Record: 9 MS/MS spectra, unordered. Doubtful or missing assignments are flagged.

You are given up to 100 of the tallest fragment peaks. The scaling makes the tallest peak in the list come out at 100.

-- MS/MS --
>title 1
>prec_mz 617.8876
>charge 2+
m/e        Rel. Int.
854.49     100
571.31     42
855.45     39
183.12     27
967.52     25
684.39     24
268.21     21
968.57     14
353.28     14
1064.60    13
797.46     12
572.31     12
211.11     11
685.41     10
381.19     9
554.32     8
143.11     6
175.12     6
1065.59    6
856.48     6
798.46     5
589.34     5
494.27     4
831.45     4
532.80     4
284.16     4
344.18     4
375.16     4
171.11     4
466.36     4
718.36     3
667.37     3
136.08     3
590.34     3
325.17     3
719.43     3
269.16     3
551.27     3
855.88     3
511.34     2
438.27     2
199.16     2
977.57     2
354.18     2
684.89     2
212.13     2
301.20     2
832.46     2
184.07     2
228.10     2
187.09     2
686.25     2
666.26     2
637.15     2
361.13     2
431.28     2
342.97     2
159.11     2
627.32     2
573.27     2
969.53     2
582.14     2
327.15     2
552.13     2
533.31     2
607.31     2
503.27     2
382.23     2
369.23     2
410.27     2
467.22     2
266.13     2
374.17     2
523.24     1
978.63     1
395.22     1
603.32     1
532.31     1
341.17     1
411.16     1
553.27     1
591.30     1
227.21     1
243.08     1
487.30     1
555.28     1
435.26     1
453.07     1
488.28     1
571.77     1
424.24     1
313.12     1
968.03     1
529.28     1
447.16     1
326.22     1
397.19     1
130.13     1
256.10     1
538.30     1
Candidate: GIPLGILPIWR
Assignment confidence: very strong, 99%
Interpreted peaks: 175.12 -> y1, 571.31 -> y4, 684.39 -> y5, 797.46 -> y6, 854.49 -> y7, 967.52 -> y8, 1064.60 -> y9, 532.80 -> y9^2, 589.34 -> y10^2, 171.11 -> b2, 268.21 -> b3, 381.19 -> b4, 438.27 -> b5, 551.27 -> b6, 344.18 -> y2-NH3, 554.32 -> y4-NH3, 667.37 -> y5-NH3, 143.11 -> a2, 353.28 -> a4, 382.23 -> b4+i, 555.28 -> y4-NH3+i, 798.46 -> y6+i, 855.45 -> y7+i, 1065.59 -> y9+i

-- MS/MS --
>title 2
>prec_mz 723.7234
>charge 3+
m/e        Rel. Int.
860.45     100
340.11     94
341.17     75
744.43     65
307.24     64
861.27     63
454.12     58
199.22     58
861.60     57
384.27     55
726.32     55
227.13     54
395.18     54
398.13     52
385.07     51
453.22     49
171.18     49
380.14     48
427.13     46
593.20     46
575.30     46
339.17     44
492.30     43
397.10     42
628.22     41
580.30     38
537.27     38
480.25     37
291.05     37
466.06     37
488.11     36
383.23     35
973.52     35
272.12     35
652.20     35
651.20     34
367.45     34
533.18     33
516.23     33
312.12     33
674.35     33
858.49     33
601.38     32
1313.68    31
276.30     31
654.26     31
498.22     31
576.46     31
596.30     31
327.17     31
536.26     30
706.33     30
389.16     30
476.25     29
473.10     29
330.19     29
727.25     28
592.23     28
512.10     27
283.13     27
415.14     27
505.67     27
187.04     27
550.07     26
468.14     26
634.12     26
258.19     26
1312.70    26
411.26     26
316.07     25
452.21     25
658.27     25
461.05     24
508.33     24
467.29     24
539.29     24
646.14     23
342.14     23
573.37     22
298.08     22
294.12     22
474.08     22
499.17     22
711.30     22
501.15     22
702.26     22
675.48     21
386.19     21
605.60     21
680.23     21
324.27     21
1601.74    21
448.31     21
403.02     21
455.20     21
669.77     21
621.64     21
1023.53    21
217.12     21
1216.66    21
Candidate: EADSLEVIPEILGEVSVIEK
Assignment confidence: strong, 90%
Interpreted peaks: 276.30 -> y2, 389.16 -> y3, 488.11 -> y4, 575.30 -> y5, 674.35 -> y6, 860.45 -> y8, 973.52 -> y9, 1312.70 -> y12, 316.07 -> b3, 403.02 -> b4, 516.23 -> b5, 744.43 -> b7, 258.19 -> y2-H2O, 298.08 -> b3-H2O, 861.27 -> y8+i

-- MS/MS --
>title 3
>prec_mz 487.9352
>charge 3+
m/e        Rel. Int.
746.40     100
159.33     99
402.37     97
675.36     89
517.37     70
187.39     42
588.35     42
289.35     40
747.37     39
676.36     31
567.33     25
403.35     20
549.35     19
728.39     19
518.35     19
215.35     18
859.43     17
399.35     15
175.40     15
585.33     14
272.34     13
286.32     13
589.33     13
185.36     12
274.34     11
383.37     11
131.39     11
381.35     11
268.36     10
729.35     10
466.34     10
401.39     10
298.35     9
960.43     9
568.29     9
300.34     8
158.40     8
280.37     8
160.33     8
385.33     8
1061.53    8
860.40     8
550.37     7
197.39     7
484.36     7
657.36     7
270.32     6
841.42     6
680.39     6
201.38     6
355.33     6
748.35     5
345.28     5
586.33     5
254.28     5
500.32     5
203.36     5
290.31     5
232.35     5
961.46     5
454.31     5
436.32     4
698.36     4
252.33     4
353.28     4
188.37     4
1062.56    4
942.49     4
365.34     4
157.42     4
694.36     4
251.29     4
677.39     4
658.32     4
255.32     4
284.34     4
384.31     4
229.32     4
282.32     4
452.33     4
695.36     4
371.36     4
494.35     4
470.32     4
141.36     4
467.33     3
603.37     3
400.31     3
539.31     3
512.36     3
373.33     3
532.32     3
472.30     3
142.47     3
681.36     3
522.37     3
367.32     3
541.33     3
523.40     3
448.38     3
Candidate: SVLTTTIASADLGGR
Assignment confidence: very strong, 99%
Interpreted peaks: 175.40 -> y1, 232.35 -> y2, 289.35 -> y3, 402.37 -> y4, 517.37 -> y5, 588.35 -> y6, 675.36 -> y7, 746.40 -> y8, 859.43 -> y9, 960.43 -> y10, 1061.53 -> y11, 187.39 -> b2, 300.34 -> b3, 401.39 -> b4, 603.37 -> b6, 383.37 -> b4-H2O, 484.36 -> b5-H2O, 585.33 -> b6-H2O, 159.33 -> a2, 272.34 -> a3 or y3-NH3, 403.35 -> y4+i, 518.35 -> y5+i, 586.33 -> b6-H2O+i, 589.33 -> y6+i, 676.36 -> y7+i, 747.37 -> y8+i, 860.40 -> y9+i, 961.46 -> y10+i, 1062.56 -> y11+i

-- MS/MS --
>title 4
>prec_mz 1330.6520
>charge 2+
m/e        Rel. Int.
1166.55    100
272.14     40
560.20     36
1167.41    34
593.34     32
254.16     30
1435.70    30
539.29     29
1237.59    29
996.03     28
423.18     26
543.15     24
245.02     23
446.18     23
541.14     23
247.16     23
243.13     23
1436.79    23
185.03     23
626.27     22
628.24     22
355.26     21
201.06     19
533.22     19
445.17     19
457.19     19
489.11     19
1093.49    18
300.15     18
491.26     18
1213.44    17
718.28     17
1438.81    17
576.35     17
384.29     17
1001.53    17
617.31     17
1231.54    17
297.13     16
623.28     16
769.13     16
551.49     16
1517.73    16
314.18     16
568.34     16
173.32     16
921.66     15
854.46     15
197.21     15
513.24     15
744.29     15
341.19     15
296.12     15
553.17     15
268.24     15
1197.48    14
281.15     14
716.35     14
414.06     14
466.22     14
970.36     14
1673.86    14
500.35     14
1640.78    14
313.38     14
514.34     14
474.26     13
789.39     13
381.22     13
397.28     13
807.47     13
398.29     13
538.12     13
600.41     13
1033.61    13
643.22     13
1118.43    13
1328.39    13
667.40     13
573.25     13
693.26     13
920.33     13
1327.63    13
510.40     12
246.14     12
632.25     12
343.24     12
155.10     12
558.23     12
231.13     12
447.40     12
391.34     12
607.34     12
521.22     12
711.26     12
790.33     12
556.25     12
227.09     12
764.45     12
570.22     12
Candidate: LEATQQPGYGVGHDLFGVMWLDAR
Assignment confidence: weak, 60%
Interpreted peaks: 474.26 -> y4, 243.13 -> b2, 314.18 -> b3, 543.15 -> b5, 343.24 -> y3-H2O, 457.19 -> y4-NH3, 296.12 -> b3-H2O, 397.28 -> b4-H2O, 807.47 -> b8-H2O, 970.36 -> b9-H2O, 1435.70 -> b14-H2O, 1436.79 -> b14-H2O+i

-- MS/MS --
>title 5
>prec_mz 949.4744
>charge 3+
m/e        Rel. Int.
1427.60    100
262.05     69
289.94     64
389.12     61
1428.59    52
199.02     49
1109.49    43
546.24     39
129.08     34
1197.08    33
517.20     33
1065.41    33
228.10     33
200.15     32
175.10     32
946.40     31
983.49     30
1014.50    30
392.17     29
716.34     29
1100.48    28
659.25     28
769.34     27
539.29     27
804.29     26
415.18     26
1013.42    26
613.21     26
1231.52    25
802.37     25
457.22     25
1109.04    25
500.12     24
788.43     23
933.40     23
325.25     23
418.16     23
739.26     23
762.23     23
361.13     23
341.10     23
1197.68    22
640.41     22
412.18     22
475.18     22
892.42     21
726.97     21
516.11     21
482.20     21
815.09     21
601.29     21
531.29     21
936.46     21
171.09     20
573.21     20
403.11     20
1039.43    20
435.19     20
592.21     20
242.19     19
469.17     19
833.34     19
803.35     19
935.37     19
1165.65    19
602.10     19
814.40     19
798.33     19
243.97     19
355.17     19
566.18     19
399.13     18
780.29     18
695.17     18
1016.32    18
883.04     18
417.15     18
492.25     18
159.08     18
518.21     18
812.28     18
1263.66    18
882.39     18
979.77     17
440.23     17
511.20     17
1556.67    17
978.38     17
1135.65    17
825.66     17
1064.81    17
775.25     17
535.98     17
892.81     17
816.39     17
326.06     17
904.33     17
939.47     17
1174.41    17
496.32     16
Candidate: C[+57.0215]EVQISYAIGVAKPVSMMIETFGTSK
Assignment confidence: very strong, 99%
Interpreted peaks: 392.17 -> y4, 539.29 -> y5, 640.41 -> y6, 769.34 -> y7, 882.39 -> y8, 1013.42 -> y9, 1231.52 -> y11, 1427.60 -> y13, 892.42 -> y17^2, 1065.41 -> y20^2, 1109.49 -> y21^2, 1165.65 -> y22^2, 289.94 -> b2, 389.12 -> b3, 517.20 -> b4, 1039.43 -> b19^2, 129.08 -> y1-H2O, 500.12 -> b4-NH3, 613.21 -> b5-NH3, 933.40 -> b8-H2O, 262.05 -> a2, 361.13 -> a3, 1263.66 -> a12, 1428.59 -> y13+i

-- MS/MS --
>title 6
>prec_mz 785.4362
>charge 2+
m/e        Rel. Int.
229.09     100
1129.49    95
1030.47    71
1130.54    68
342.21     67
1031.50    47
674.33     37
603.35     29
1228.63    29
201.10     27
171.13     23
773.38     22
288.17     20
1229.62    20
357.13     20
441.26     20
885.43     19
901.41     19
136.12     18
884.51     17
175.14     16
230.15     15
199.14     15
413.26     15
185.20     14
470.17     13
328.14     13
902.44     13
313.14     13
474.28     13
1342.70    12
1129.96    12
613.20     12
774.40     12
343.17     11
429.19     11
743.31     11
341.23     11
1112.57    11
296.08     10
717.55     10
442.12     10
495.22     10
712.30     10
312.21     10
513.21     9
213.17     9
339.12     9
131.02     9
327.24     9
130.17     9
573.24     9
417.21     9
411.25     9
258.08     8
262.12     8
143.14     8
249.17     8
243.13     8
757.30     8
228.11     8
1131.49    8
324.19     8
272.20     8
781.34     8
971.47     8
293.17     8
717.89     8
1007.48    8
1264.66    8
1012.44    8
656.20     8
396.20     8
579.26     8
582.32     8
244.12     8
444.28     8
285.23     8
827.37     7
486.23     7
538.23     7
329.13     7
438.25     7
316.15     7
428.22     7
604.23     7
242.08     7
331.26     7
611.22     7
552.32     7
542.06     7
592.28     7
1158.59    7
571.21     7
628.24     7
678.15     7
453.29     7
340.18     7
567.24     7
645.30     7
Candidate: VELVVEQVAWELR
Assignment confidence: very strong, 99%
Interpreted peaks: 175.14 -> y1, 288.17 -> y2, 417.21 -> y3, 603.35 -> y4, 674.33 -> y5, 773.38 -> y6, 901.41 -> y7, 1030.47 -> y8, 1129.49 -> y9, 1228.63 -> y10, 229.09 -> b2, 342.21 -> b3, 441.26 -> b4, 1012.44 -> y8-H2O, 1112.57 -> y9-NH3, 324.19 -> b3-H2O, 1264.66 -> b11-H2O, 201.10 -> a2, 413.26 -> a4, 604.23 -> y4+i, 774.40 -> y6+i, 902.44 -> y7+i, 1031.50 -> y8+i, 1229.62 -> y10+i

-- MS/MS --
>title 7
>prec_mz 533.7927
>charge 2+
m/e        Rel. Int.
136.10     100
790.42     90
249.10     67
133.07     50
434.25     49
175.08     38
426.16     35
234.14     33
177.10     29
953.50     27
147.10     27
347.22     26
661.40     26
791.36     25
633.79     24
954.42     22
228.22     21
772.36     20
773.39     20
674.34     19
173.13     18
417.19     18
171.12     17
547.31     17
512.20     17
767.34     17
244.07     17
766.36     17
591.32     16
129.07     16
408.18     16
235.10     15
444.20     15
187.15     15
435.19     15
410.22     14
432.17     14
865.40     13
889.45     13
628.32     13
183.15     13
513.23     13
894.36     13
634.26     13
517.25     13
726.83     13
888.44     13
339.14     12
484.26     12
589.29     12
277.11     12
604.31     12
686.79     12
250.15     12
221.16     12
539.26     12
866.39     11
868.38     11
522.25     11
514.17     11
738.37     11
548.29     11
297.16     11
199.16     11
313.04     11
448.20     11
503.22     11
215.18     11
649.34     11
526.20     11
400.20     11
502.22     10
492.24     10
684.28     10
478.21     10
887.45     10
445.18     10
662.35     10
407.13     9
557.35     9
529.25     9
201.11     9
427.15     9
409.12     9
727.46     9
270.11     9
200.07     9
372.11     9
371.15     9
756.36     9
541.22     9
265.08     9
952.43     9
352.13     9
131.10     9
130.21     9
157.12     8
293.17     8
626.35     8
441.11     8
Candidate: LYENLSISK
Assignment confidence: very strong, 99%
Interpreted peaks: 147.10 -> y1, 234.14 -> y2, 347.22 -> y3, 434.25 -> y4, 547.31 -> y5, 661.40 -> y6, 790.42 -> y7, 953.50 -> y8, 277.11 -> b2, 129.07 -> y1-H2O, 502.22 -> b4-H2O, 503.22 -> b4-NH3, 249.10 -> a2, 136.10 -> immonium Y, 435.19 -> y4+i, 662.35 -> y6+i, 791.36 -> y7+i

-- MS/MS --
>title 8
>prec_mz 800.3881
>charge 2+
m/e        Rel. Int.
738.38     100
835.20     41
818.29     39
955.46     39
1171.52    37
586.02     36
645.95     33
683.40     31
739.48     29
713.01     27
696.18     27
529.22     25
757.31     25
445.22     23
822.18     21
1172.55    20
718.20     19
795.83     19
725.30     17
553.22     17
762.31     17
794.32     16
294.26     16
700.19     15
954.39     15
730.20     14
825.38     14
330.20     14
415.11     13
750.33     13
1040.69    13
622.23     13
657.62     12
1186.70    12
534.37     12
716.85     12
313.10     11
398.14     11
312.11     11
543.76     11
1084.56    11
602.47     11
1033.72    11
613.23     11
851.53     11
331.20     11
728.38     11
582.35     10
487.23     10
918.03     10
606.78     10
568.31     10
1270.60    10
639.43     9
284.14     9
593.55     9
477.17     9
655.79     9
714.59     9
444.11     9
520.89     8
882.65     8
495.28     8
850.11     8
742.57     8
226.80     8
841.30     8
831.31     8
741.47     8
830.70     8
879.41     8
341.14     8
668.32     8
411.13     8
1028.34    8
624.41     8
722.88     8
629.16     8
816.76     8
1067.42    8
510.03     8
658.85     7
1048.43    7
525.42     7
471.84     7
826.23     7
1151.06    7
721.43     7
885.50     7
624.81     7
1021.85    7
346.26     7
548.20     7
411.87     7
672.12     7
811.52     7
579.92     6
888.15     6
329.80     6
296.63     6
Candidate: ESIVSEGC[+57.0215]PPVSNPK
Assignment confidence: strong, 90%
Interpreted peaks: 445.22 -> y4, 738.38 -> y7, 955.46 -> y9, 1084.56 -> y10, 1171.52 -> y11, 586.02 -> y11^2, 1270.60 -> y12, 330.20 -> b3, 341.14 -> y3-NH3, 624.41 -> y6-NH3, 721.43 -> y7-NH3, 1067.42 -> y10-NH3, 683.40 -> y13-H2O^2, 312.11 -> b3-H2O, 411.13 -> b4-H2O, 739.48 -> y7+i, 1172.55 -> y11+i

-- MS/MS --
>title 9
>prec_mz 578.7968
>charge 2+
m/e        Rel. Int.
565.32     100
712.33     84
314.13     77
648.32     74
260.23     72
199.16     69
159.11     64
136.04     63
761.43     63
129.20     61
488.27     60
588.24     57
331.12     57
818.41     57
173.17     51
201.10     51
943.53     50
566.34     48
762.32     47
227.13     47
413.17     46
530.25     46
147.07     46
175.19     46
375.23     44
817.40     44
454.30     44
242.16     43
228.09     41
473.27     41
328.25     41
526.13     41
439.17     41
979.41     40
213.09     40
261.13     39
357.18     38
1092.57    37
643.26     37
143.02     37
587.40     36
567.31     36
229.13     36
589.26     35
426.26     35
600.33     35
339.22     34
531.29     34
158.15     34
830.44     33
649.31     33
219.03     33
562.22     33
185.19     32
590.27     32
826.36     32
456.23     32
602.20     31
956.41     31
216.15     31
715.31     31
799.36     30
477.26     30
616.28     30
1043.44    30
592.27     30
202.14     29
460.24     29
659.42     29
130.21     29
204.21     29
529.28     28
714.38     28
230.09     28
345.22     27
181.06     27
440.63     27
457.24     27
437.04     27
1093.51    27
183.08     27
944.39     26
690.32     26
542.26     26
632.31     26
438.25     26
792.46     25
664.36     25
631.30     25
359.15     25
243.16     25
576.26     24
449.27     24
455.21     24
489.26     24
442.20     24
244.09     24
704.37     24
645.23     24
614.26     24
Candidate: ISMLM[+15.9949]GAVYR
Assignment confidence: strong, 90%
Interpreted peaks: 175.19 -> y1, 437.04 -> y3, 565.32 -> y5, 712.33 -> y6, 413.17 -> y7^2, 956.41 -> y8, 1043.44 -> y9, 201.10 -> b2, 592.27 -> b5, 183.08 -> b2-H2O, 314.13 -> b3-H2O, 631.30 -> b6-H2O, 173.17 -> a2, 136.04 -> immonium Y, 566.34 -> y5+i

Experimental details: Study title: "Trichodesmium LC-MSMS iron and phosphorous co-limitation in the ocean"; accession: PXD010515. Taxon: Trichodesmium erythraeum IMS101. Recorded for this sample: strain: IMS101. The protease used was trypsin. The mass spectrometer was Orbitrap Fusion. Fragment masses are of low resolution, good to about 0.5 m/z.